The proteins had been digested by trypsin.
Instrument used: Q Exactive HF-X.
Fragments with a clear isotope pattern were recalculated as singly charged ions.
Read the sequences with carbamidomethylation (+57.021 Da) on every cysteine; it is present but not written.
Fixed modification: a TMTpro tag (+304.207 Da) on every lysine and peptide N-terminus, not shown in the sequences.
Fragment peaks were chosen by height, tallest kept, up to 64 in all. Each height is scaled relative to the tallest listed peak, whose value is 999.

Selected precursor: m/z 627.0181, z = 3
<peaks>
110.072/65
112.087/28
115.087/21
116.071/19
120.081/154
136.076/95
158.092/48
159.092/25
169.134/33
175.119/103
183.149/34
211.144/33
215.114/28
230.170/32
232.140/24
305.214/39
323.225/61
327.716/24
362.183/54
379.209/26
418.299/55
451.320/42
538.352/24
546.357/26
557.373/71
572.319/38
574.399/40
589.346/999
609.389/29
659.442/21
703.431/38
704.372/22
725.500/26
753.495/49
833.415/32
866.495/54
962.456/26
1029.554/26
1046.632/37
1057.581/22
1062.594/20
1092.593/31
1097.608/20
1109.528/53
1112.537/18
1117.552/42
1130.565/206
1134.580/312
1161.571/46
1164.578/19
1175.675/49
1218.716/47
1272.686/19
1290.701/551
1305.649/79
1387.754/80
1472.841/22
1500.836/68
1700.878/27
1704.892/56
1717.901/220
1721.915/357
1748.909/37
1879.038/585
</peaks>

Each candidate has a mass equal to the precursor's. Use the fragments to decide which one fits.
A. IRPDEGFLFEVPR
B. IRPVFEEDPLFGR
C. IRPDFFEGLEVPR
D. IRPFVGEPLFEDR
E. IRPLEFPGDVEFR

B = IRPVFEEDPLFGR.

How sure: 99%
Marked peaks: 589.346 y5; 1879.038 parent; 1290.701 b8; 120.081 F immonium; 175.119 y1; 1387.754 b9; 1305.649 y11; 557.373 b2-17; 1500.836 b10; 418.299 b1; 362.183 y3-17; 1109.528 y9; 1175.675 b7; 753.495 b4-17; 158.092 y1-17; 574.399 b2; 305.214 cleaved tag; 572.319 y5-17; 1046.632 b6; 183.149 internal PL-28; 211.144 internal PL; 833.415 y7; 112.087 R-17 immonium; 215.114 y2-17; 962.456 y8; 379.209 y3; 327.716 b3-17^2; 232.140 y2; 704.372 y6; 1472.841 a10; 1272.686 b8-18